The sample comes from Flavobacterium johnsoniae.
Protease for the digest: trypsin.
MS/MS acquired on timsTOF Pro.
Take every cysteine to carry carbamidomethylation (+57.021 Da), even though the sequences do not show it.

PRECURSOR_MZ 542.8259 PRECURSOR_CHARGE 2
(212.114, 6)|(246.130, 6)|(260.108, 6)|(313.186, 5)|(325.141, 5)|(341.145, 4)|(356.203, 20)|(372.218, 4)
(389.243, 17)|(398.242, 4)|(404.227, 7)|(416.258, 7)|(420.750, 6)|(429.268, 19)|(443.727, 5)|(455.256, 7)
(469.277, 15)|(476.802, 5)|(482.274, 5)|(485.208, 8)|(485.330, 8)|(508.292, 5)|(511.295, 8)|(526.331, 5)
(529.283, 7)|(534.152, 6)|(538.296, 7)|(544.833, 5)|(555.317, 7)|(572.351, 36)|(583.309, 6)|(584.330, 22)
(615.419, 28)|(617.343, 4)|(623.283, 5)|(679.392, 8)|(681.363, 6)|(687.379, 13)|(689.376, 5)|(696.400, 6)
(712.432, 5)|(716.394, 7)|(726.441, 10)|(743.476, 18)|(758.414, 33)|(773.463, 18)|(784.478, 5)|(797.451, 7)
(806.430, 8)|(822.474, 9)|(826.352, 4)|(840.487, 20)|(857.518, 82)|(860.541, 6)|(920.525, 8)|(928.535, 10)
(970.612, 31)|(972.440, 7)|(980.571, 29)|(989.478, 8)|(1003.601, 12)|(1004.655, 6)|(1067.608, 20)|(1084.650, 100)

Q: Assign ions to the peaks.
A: 1084.650 parent, 857.518 y7, 970.612 y8, 615.419 y5, 840.487 y7-NH3, 429.268 y7(2+), 743.476 y6, 389.243 y3, 469.277 int LNQL, 726.441 y6-NH3, 920.525 b8-H2O, 583.309 b5, 696.400 b6, 420.750 y7-NH3(2+), 372.218 y3-NH3

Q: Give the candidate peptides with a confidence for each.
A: NLNQLLNKK
How sure: near certain

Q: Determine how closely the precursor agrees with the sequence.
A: From the calculated m/z, 542.8273, an error of -2.6 ppm follows.

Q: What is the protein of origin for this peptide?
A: Uncharacterized protein (Fjoh_0657, A5FM81), residues 305 to 313.